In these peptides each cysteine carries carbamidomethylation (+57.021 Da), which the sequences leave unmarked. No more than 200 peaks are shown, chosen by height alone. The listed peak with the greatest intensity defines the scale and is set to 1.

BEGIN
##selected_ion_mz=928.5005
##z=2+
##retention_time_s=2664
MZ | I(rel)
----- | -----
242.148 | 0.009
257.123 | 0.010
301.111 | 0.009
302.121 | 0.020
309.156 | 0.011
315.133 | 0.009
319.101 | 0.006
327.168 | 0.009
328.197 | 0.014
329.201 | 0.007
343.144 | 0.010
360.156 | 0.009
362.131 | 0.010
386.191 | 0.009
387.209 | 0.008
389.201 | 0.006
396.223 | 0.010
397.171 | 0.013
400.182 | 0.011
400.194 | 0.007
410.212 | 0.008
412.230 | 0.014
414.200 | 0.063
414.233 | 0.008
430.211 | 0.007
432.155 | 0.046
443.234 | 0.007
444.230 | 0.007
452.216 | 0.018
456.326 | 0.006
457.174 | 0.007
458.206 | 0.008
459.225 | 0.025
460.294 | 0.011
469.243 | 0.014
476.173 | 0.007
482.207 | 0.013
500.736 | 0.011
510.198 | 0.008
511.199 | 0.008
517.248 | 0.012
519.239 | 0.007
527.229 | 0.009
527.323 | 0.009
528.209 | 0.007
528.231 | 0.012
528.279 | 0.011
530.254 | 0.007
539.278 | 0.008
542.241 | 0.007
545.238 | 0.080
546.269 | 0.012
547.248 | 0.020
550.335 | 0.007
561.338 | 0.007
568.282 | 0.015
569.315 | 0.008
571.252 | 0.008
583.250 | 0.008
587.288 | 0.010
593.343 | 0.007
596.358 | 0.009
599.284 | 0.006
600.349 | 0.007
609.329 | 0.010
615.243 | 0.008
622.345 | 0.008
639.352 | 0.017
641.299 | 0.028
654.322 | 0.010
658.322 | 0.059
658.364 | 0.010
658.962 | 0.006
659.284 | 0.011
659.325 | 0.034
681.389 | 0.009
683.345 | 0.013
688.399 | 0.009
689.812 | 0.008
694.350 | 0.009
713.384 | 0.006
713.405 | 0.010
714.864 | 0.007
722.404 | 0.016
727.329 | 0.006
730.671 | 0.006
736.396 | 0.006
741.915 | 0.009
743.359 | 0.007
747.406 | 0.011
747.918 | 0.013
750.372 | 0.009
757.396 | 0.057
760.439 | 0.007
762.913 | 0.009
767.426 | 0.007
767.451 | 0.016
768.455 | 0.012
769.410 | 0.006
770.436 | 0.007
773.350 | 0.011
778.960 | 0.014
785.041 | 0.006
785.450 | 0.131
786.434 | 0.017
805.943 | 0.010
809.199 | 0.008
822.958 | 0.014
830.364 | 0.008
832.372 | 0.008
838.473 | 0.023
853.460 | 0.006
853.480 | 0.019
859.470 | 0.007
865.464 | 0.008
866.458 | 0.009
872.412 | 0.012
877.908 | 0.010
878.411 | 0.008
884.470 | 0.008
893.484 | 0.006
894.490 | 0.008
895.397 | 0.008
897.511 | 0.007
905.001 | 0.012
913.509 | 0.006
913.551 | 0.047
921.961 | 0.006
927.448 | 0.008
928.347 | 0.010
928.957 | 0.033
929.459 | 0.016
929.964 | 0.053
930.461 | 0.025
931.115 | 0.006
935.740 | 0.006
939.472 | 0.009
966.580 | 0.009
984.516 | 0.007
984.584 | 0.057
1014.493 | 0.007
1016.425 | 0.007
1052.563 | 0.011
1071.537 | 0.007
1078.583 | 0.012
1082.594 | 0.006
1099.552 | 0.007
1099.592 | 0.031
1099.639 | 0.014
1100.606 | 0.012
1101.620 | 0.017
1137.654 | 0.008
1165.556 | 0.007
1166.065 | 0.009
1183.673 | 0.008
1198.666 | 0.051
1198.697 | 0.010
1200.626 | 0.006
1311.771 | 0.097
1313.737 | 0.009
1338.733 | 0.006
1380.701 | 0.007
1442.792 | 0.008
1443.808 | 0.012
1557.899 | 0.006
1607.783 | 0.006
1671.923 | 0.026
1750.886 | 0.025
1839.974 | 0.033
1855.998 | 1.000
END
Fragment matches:
| m/z | ion |
|---|---|
| 688.399 | y6 |
| 785.450 | y7 |
| 913.551 | y8 |
| 984.584 | y9 |
| 1099.592 | y10 |
| 1198.666 | y11 |
| 1311.771 | y12 |
| 1442.792 | y13 |
| 301.111 | b3 |
| 414.200 | b4 |
| 545.238 | b5 |
| 658.322 | b6 |
| 757.396 | b7 |
| 872.412 | b8 |
| 1071.537 | b10 |
| 328.197 | y3-H2O |
| 767.451 | y7-H2O |
| 966.580 | y9-H2O |
| 1082.594 | y10-NH3 |
| 713.405 | y13-NH3++ |
| 884.470 | y16-NH3++ |
| 397.171 | b4-NH3 |
| 527.229 | b5-H2O |
| 528.209 | b5-NH3 |
| 641.299 | b6-NH3 |
| 1380.701 | b13-NH3 |
| 1855.998 | prec |
| 309.156 | PQT-H2O internal |
| 327.168 | PQT internal |
| 360.156 | DIM internal |
| 414.233 | VDAK internal |
| 459.225 | MIVD internal |
| 329.201 | y3-H2O isotope |
| 768.455 | y7-H2O isotope |
| 1443.808 | y13 isotope |
Suggested sequence: ANDIMIVDAKPQTIQAK
Match confidence: 0.90
Monoisotopic mass: 1854.9873 Da
Error: -0.5 ppm
Matched intensity: 57%
Cleavages seen: 9 of 16
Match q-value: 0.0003
Order taken from the database: A1-D3, Q12-K17

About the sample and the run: The analysed material came from Adineta vaga. The digestion used trypsin. Spectra from timsTOF Pro.